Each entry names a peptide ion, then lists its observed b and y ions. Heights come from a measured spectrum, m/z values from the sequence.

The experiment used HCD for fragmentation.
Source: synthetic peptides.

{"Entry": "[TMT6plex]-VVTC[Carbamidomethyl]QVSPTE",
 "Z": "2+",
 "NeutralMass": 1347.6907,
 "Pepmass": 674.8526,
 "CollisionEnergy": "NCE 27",
 "mz": [148.060, 249.108, 329.239, 346.161, 428.307, 433.193, 529.355, 689.385, 817.444, 916.512, 1003.544],
 "abundance": [2.0, 17.0, 3.0, 100.0, 7.0, 31.0, 6.0, 6.0, 23.0, 41.0, 78.0],
 "annotation": ["y1", "y2", "b1", "y3", "b2", "y4", "b3", "b4", "b5", "b6", "b7"]}

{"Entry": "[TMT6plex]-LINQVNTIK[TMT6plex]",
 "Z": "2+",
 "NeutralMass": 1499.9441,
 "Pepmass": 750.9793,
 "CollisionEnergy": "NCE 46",
 "mz": [343.254, 376.276, 456.338, 489.360, 570.381, 590.407, 698.440, 704.450, 797.508, 803.519, 911.551],
 "abundance": [100.0, 41.0, 34.0, 13.0, 37.0, 8.0, 28.0, 9.0, 6.0, 3.0, 6.0],
 "annotation": ["b1", "y1", "b2", "y2", "b3", "y3", "b4", "y4", "b5", "y5", "b6"]}

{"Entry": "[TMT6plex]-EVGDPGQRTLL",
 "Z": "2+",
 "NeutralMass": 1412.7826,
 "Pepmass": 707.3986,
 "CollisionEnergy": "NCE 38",
 "mz": [359.213, 458.281, 515.303, 534.785, 585.309, 630.330, 641.851, 784.468, 912.462, 956.516, 1055.584],
 "abundance": [14.0, 5.0, 3.0, 2.0, 1.0, 100.0, 1.0, 90.0, 1.0, 1.0, 2.0],
 "annotation": ["b1", "b2", "b3", "b8++", "b9++", "b4", "b10++", "y7", "b7", "y9", "y10"]}

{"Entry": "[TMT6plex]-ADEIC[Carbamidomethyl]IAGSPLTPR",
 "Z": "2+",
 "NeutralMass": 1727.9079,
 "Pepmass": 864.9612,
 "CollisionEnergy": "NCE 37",
 "mz": [175.119, 272.172, 301.207, 373.219, 416.234, 486.303, 545.277, 583.356, 658.361, 670.388, 727.410, 798.447, 818.392, 911.531, 931.476, 1002.513, 1059.534, 1071.562, 1146.566, 1184.646, 1243.619, 1313.688, 1356.703, 1428.715, 1457.751],
 "abundance": [17.0, 42.0, 29.0, 9.0, 100.0, 2.0, 86.0, 26.0, 44.0, 7.0, 32.0, 29.0, 68.0, 17.0, 29.0, 23.0, 19.0, 30.0, 28.0, 22.0, 1.0, 29.0, 4.0, 15.0, 2.0],
 "annotation": ["y1", "y2", "b1", "y3", "b2", "y4", "b3", "y5", "b4", "y6", "y7", "y8", "b5", "y9", "b6", "b7", "b8", "y10", "b9", "y11", "b10", "y12", "b11", "y13", "b12"]}

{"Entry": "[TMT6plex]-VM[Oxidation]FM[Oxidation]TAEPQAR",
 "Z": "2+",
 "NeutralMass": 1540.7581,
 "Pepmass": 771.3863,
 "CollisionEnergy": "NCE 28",
 "mz": [175.119, 246.156, 329.239, 471.267, 476.274, 600.310, 623.342, 671.347, 772.395, 919.430, 942.463, 1066.499, 1071.505, 1213.534],
 "abundance": [22.0, 6.0, 39.0, 100.0, 12.0, 5.0, 4.0, 19.0, 31.0, 4.0, 4.0, 4.0, 31.0, 6.0],
 "annotation": ["y1", "y2", "b1", "y4", "b2", "y5", "b3", "y6", "y7", "y8", "b6", "y9", "b7", "y10"]}

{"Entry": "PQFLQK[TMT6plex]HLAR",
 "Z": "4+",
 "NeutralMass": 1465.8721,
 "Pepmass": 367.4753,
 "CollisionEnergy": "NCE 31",
 "mz": [175.119, 180.124, 226.119, 246.156, 248.653, 285.190, 327.877, 359.240, 365.571, 373.187, 414.594, 427.282, 457.280, 491.311, 496.299, 547.853, 554.827, 621.388],
 "abundance": [70.0, 2.0, 38.0, 54.0, 34.0, 5.0, 6.0, 86.0, 26.0, 27.0, 29.0, 87.0, 3.0, 100.0, 81.0, 95.0, 3.0, 29.0],
 "annotation": ["y1", "y3++", "b2", "y2", "y4++", "y5+++", "y6+++", "y3", "y7+++", "b3", "y8+++", "y5++", "y9+++", "y6++", "y4", "y7++", "b7++", "y8++"]}

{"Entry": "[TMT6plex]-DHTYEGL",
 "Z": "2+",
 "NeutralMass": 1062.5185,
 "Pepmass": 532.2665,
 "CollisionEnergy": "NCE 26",
 "mz": [132.102, 189.123, 318.166, 345.197, 373.687, 438.208, 466.719, 482.256, 583.304, 746.367, 875.410, 932.431],
 "abundance": [7.0, 12.0, 7.0, 5.0, 20.0, 100.0, 62.0, 18.0, 33.0, 34.0, 16.0, 8.0],
 "annotation": ["y1", "y2", "y3", "b1", "b4++", "b5++", "b6++", "b2", "b3", "b4", "b5", "b6"]}

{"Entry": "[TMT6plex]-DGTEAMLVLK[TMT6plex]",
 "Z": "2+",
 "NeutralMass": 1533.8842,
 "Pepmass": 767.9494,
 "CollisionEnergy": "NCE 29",
 "mz": [345.197, 376.276, 489.360, 503.266, 588.428, 632.309, 701.512, 703.346, 832.553, 834.386, 903.590, 947.471, 1032.632, 1046.539, 1159.623, 1190.702],
 "abundance": [100.0, 24.0, 21.0, 2.0, 9.0, 8.0, 7.0, 6.0, 4.0, 8.0, 7.0, 10.0, 2.0, 13.0, 9.0, 53.0],
 "annotation": ["b1", "y1", "y2", "b3", "y3", "b4", "y4", "b5", "y5", "b6", "y6", "b7", "y7", "b8", "b9", "y9"]}